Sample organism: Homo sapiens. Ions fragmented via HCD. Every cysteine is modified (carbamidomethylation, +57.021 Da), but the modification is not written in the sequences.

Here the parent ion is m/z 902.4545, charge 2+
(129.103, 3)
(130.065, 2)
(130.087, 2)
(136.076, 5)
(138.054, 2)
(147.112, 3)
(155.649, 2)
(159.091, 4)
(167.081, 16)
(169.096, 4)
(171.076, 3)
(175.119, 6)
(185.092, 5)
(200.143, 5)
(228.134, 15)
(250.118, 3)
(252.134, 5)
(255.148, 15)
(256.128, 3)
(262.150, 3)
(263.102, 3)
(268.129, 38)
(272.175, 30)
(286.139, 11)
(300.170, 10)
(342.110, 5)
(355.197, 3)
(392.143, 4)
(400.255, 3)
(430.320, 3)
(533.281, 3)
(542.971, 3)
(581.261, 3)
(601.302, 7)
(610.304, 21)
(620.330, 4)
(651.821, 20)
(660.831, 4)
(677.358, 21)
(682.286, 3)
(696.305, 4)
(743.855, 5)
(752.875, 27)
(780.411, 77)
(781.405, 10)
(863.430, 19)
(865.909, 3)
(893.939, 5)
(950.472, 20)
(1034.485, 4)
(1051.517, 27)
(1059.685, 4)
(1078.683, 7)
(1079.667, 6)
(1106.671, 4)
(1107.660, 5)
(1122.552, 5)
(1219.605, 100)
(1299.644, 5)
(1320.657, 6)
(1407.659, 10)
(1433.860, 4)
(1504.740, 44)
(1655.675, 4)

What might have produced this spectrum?
WLPSTPATSWGGLTSSR
Confidence: very strong, 99%

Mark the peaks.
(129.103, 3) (?)
(130.065, 2) (?)
(130.087, 2) (?)
(136.076, 5) (?)
(138.054, 2) (?)
(147.112, 3) (?)
(155.649, 2) (?)
(159.091, 4) (immonium W)
(167.081, 16) (PS-H2O internal)
(169.096, 4) (PA internal)
(171.076, 3) (?)
(175.119, 6) (y1)
(185.092, 5) (PS internal)
(200.143, 5) (?)
(228.134, 15) (GGL internal)
(250.118, 3) (?)
(252.134, 5) (?)
(255.148, 15) (?)
(256.128, 3) (?)
(262.150, 3) (y2)
(263.102, 3) (?)
(268.129, 38) (PST-H2O internal)
(272.175, 30) (a2)
(286.139, 11) (PST internal)
(300.170, 10) (b2)
(342.110, 5) (?)
(355.197, 3) (?)
(392.143, 4) (?)
(400.255, 3) (?)
(430.320, 3) (?)
(533.281, 3) (?)
(542.971, 3) (?)
(581.261, 3) (?)
(601.302, 7) (y12-H2O^2)
(610.304, 21) (y12^2)
(620.330, 4) (y6)
(651.821, 20) (y13-H2O^2)
(660.831, 4) (y13^2)
(677.358, 21) (y7)
(682.286, 3) (?)
(696.305, 4) (?)
(743.855, 5) (y15-H2O^2)
(752.875, 27) (y15^2)
(780.411, 77) (?)
(781.405, 10) (?)
(863.430, 19) (y8)
(865.909, 3) (?)
(893.939, 5) (p-NH3^2)
(950.472, 20) (y9)
(1034.485, 4) (y10-NH3)
(1051.517, 27) (y10)
(1059.685, 4) (?)
(1078.683, 7) (?)
(1079.667, 6) (?)
(1106.671, 4) (?)
(1107.660, 5) (?)
(1122.552, 5) (y11)
(1219.605, 100) (y12)
(1299.644, 5) (?)
(1320.657, 6) (y13)
(1407.659, 10) (?)
(1433.860, 4) (?)
(1504.740, 44) (y15)
(1655.675, 4) (?)

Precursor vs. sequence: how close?
Calculated m/z 902.4549 implies an error of -0.4 ppm.

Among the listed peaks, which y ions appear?
y1, y2, y6, y7, y8, y9, y10, y11, y12, y13 and y15.